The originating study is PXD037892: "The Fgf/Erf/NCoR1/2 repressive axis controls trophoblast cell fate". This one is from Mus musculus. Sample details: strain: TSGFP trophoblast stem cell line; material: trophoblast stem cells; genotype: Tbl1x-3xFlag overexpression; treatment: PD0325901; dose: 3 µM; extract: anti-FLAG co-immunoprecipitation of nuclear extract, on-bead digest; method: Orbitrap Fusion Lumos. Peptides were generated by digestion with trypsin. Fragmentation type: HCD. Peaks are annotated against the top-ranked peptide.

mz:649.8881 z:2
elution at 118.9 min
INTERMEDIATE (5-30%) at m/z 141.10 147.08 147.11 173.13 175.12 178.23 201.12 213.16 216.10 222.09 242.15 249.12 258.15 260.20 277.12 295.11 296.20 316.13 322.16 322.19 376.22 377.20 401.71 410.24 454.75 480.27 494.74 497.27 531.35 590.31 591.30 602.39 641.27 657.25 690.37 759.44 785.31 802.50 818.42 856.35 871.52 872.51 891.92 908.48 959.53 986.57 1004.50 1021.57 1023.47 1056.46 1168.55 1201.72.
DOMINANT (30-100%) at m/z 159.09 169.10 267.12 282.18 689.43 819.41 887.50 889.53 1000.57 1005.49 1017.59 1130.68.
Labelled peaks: 141.10 is a2, 147.11 is y1, 169.10 is b2, 173.13 is internal SI-CO, 201.12 is internal SI, 216.10 is internal QS, 242.15 is internal IQ, 260.20 is y2, 282.18 is b3, 410.24 is b4, 497.27 is b5, 531.35 is y5, 602.39 is y6, 689.43 is y7, 802.50 is y8, 871.52 is y9-H2O, 872.51 is y9-NH3, 889.53 is y9, 908.48 is b10-H2O, 1000.57 is y10-NH3, 1017.59 is y10, 1021.57 is b11-H2O, 1130.68 is y11, 1201.72 is y12
Candidate peptides:
  PAIQSISASALLK (prob. 0.99)
Mods: none; Molecular formula: C58H103N15O18; Bonds covered: 10 of 12; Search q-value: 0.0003; Protein: Protein MCM10 homolog (Mcm10, Q0VBD2); Protein positions: 563-575; Precursor neutral mass: 1297.762 Da; Order not shown by the fragments: S9-L11